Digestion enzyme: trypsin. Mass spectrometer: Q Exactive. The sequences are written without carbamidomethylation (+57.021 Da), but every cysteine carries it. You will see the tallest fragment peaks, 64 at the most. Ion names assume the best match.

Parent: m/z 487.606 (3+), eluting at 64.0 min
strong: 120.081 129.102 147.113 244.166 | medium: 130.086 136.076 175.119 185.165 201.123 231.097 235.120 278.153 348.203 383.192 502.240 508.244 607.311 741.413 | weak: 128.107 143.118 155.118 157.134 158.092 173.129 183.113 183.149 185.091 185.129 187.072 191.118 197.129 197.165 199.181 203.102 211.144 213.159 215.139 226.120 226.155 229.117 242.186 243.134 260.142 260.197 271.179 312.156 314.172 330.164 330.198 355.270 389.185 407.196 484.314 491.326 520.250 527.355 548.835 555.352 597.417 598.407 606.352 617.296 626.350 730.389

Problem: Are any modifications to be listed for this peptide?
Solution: Nope.

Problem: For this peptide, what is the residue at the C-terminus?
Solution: The residue is lysine (K).

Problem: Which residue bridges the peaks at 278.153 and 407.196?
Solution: The distance between the peaks is 129.043, which fits the residue mass of glutamate (E), 129.043.

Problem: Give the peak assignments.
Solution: 147.113 (y1), 278.153 (y2), 407.196 (y3), 508.244 (y4), 607.311 (y5), 242.186 (b2), 355.270 (b3), 484.314 (b4), 555.352 (b5), 741.413 (b7), 129.102 (y1-H2O), 130.086 (y1-NH3), 260.142 (y2-H2O), 389.185 (y3-H2O), 527.355 (a5), 312.156 (int(VTE-H2O)), 314.172 (int(IEA)), 330.164 (int(VTE))

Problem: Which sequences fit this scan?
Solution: KIIEAADLVTEMK
Match confidence: 99%

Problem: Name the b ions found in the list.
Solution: b2, b3, b4, b5 and b7.